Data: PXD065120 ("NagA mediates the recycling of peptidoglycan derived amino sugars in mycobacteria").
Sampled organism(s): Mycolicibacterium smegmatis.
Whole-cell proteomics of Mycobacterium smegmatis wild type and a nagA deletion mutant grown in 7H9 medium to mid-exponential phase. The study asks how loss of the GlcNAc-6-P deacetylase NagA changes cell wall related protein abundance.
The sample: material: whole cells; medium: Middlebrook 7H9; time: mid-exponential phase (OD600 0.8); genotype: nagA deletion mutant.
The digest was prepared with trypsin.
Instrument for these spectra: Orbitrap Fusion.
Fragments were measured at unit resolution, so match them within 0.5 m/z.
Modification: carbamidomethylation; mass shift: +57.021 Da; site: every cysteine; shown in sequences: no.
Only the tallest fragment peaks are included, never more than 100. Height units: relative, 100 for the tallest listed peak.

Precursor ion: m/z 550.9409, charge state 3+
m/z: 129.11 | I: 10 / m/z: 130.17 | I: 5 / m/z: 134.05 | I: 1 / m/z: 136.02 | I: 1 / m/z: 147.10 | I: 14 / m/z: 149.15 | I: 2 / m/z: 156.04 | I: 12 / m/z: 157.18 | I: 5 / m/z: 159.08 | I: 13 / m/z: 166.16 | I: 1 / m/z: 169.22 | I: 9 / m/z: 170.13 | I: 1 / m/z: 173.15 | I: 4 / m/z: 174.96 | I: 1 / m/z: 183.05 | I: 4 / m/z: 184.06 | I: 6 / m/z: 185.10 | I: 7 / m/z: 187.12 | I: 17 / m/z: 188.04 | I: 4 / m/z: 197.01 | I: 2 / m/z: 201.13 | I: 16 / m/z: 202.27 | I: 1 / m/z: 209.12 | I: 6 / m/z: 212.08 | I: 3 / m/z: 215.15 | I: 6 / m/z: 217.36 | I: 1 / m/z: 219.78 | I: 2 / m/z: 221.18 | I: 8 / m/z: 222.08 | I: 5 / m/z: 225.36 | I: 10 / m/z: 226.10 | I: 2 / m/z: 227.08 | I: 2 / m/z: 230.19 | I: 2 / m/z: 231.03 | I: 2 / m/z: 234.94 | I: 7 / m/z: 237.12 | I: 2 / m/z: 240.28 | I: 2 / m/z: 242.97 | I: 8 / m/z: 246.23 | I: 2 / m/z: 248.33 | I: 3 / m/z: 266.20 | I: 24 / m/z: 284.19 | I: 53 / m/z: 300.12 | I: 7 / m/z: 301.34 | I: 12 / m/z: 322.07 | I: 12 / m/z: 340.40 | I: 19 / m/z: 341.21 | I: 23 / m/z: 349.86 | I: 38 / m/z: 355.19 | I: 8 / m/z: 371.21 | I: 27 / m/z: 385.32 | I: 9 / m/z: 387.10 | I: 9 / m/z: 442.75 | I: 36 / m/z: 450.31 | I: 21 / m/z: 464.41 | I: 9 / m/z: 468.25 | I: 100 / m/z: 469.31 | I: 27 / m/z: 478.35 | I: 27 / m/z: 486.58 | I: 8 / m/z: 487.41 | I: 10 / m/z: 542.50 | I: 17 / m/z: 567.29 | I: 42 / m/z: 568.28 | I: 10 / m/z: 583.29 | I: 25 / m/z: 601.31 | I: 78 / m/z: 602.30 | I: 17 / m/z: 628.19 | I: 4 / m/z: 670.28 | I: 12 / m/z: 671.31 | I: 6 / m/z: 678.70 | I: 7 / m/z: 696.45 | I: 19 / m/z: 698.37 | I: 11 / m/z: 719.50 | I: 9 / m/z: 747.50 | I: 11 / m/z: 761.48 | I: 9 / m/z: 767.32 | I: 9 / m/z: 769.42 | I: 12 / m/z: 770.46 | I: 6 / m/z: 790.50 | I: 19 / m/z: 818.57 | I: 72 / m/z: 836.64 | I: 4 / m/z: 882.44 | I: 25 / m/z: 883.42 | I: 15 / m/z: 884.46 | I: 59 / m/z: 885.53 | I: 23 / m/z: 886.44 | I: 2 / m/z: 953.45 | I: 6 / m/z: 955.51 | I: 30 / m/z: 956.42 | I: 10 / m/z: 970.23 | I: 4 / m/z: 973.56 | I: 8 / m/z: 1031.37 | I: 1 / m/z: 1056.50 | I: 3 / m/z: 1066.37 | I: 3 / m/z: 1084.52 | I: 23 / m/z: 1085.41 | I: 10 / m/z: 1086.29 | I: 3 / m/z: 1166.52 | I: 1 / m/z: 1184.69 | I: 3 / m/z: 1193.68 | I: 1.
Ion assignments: y1 +K (147.10) | y2 +H (284.19) | y4 +PS (468.25) | y5 +V (567.29) | y6 +E (696.45) | y7 +A (767.32) | y8 +D (882.44) | y9 +A (953.45) | b2 +TL (215.15) | b5 +RDD (601.31) | b5²⁺ (301.34) | b6 +P (698.37) | b6²⁺ (349.86) | b7 +A (769.42) | b7²⁺ (385.32) | b8 +D (884.46) | b8²⁺ (442.75) | b9 +A (955.51) | b9²⁺ (478.35) | b10 +E (1084.52) | y1-H2O (129.11) | y2-H2O (266.20) | y4-H2O (450.31) | a2 (187.12) | y3 or b3 (371.21) | y4 iso1 (469.31) | y5 iso1 (568.28) | b5 iso1 (602.30) | b7 iso1 (770.46) | y8 iso1 (883.42) | b8 iso1 (885.53) | b9 iso1 (956.42) | b10 iso1 (1085.41)
Match: TLRDDPADAEVPSHK, 99%
Elemental formula: C69H111N21O26
Explained intensity: 63%
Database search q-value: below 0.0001
Source protein: Proline--tRNA ligase (proS, A0QVM0)
Species: Mycolicibacterium smegmatis